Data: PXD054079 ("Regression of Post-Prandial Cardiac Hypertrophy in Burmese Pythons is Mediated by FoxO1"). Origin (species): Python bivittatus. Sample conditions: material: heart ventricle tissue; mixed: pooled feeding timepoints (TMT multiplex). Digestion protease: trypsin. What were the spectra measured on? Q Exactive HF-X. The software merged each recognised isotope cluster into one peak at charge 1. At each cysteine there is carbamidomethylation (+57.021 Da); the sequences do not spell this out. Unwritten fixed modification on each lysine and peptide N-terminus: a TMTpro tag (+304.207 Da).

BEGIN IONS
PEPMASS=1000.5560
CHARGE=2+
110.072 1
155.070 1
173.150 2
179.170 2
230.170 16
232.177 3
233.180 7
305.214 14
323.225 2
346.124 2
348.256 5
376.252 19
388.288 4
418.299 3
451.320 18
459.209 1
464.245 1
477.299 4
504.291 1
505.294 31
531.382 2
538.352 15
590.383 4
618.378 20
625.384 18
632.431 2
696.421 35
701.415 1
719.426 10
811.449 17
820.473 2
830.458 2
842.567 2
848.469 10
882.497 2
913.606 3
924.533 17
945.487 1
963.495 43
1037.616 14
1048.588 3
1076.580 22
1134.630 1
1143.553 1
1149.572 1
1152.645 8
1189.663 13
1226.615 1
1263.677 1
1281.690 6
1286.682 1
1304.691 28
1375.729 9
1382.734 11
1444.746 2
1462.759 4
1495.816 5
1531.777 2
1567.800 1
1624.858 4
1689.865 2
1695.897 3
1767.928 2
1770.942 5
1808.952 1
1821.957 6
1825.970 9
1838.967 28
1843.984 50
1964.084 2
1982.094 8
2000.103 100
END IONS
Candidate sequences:
#1 AEITEDILDASSK (prob. 99%)
Modifications: only the fixed ones
Monoisotopic mass: 1999.0970 Da
Backbone bonds with an ion: 12 of 12
Source protein: Supervillin isoform X1 (SVIL, A0A9F5IXR4)
Location: 1160-1172
Neutral mass: 1999.097 Da
Residues whose order the peaks leave open: none
Annotation: 451.320: y1, 538.352: y2, 625.384: y3, 696.421: y4, 811.449: y5, 924.533: y6, 1037.616: y7, 1152.645: y8, 1281.690: y9, 1382.734: y10, 1495.816: y11, 1624.858: y12, 376.252: b1, 505.294: b2, 618.378: b3, 719.426: b4, 848.469: b5, 963.495: b6, 1076.580: b7, 1189.663: b8, 1304.691: b9, 1375.729: b10, 1462.759: b11, 1134.630: y8-H2O, 1263.677: y9-H2O, 701.415: b4-H2O, 830.458: b5-H2O, 945.487: b6-H2O, 1286.682: b9-H2O, 1444.746: b11-H2O, 1531.777: b12-H2O, 348.256: a1, 477.299: a2, 590.383: a3, 820.473: a5, 1048.588: a7, 2000.103: p, 346.124: int(TED), 459.209: int(ITED), 305.214: whole tag